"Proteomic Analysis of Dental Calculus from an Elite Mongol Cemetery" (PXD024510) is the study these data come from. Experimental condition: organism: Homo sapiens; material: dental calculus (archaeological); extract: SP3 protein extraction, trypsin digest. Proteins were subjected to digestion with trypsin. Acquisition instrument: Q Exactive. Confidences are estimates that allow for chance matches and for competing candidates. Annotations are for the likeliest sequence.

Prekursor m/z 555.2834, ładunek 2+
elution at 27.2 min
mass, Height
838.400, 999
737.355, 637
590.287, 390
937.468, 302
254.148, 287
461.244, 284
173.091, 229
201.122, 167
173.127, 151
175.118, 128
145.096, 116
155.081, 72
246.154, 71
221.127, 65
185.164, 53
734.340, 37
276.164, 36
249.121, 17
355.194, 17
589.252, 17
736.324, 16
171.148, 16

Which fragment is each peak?
  175.118 y1
  276.164 y2
  461.244 y4
  590.287 y5
  737.355 y6
  838.400 y7
  937.468 y8
  173.091 b2
  155.081 b2-H2O
  254.148 b3-H2O
  355.194 b4-H2O
  145.096 a2
  173.127 TV-CO internal
  201.122 TV internal
  221.127 TF-CO internal
  249.121 TF internal

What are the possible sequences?
ATVTFENATR 0.99

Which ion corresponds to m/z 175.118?
m/z 175.118 is labelled y1, which refers to the last residue (R), charge 1+.